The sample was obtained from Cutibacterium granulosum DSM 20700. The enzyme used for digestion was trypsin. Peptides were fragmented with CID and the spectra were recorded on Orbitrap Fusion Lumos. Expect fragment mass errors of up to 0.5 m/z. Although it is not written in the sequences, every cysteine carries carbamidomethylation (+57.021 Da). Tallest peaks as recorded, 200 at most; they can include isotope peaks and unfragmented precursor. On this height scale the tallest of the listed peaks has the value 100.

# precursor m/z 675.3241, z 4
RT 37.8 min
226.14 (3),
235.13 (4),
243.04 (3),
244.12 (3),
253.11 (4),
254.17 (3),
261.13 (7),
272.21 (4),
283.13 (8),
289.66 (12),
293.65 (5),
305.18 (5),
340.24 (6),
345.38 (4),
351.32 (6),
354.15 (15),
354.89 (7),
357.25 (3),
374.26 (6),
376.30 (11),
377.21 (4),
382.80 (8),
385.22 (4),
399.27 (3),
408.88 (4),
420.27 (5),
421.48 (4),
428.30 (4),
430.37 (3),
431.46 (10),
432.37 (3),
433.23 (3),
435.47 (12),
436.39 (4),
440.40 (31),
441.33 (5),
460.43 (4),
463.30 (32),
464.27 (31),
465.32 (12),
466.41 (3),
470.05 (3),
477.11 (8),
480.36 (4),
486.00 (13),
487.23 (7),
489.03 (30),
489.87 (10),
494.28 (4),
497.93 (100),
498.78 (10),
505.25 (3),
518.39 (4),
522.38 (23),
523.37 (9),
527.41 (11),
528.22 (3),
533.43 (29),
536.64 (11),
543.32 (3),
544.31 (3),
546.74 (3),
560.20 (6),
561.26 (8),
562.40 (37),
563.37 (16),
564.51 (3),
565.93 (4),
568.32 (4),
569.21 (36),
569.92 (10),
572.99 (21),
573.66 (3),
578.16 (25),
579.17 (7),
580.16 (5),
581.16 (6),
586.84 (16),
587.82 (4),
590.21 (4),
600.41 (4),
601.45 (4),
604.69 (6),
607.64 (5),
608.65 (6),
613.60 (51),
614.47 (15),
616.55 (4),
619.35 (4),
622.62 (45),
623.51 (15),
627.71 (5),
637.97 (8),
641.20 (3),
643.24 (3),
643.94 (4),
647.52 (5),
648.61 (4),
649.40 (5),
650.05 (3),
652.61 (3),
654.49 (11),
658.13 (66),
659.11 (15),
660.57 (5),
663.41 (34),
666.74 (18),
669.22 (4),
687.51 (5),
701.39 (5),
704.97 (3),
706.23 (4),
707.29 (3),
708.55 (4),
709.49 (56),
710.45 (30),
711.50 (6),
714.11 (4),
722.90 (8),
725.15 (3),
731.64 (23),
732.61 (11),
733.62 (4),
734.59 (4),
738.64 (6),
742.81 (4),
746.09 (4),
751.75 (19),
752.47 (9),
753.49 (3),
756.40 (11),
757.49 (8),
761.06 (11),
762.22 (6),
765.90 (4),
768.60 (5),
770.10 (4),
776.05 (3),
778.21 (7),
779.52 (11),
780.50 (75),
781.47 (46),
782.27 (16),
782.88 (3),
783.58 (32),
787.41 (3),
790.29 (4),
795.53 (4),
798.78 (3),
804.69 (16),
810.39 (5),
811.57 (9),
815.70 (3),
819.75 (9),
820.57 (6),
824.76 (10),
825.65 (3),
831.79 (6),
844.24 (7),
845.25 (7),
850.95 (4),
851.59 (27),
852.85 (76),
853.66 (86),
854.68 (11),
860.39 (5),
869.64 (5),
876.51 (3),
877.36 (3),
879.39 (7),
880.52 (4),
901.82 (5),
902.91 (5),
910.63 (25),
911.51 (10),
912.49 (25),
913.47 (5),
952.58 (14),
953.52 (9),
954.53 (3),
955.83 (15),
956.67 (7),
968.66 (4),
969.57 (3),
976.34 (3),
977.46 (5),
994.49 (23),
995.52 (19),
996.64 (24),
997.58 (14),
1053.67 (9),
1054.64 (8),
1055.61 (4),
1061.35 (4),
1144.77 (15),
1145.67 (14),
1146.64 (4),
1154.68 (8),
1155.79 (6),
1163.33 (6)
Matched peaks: {"261.13": "y2 +NK", "374.26": "y3 +I", "779.52": "y6 +YEL", "1144.77": "y9 +PHM", "572.99": "y9++", "761.06": "y12++ +FTQ", "852.85": "y14++ +PS", "569.21": "y14+++", "996.64": "y17++ +GDD", "578.16": "b5", "289.66": "b5++", "354.15": "b6++ +E", "879.39": "b8 +GD", "440.40": "b8++", "994.49": "b9 +D", "497.93": "b9++", "663.41": "b12++ +PSF", "654.49": "b12-H2O++", "910.63": "y15++ or y7", "579.17": "b5 iso1", "880.52": "b8 iso1"}
Peptide call: LRGHNEGDDPSFTQPHMYELINK (confidence 0.99)
PTMs: none | Calculated monoisotopic mass: 2697.2605 Da | Precursor error: +2.5 ppm | Share of listed intensity explained: 22% | Cleavages seen: 10 of 22 | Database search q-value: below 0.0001 | Order taken from the database: L1-N5, G7-D8, P10-S11, T13-Q14, P15-M17, Y18-L20, N22-K23